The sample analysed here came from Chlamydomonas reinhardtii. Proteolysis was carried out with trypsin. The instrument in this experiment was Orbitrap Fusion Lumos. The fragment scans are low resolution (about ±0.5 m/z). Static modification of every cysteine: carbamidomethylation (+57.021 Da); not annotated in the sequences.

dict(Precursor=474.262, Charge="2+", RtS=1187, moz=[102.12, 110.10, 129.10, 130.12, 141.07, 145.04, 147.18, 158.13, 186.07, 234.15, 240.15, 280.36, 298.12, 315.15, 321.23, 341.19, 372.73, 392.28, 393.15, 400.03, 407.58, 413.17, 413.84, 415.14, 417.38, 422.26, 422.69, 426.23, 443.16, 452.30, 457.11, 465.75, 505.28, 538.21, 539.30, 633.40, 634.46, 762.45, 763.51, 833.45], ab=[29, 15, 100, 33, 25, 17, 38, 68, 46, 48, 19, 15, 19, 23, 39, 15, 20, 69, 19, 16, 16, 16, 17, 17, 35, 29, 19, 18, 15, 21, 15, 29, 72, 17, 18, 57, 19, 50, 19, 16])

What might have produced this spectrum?
NAEKLASSK
Confidence: very high

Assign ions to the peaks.
147.18  y1
234.15  y2
321.23  y3
392.28  y4
505.28  y5
633.40  y6
762.45  y7
833.45  y8
417.38  y8++
186.07  b2
315.15  b3
443.16  b4
129.10  y1-H2O
298.12  b3-NH3
426.23  b4-NH3
538.21  b5-H2O
539.30  b5-NH3
158.13  a2
393.15  y4 13C
634.46  y6 13C
763.51  y7 13C

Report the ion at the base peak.
The peak at m/z 129.10 is assigned to y1-H2O, which represents the last residue (K), charge 1+ after loss of water.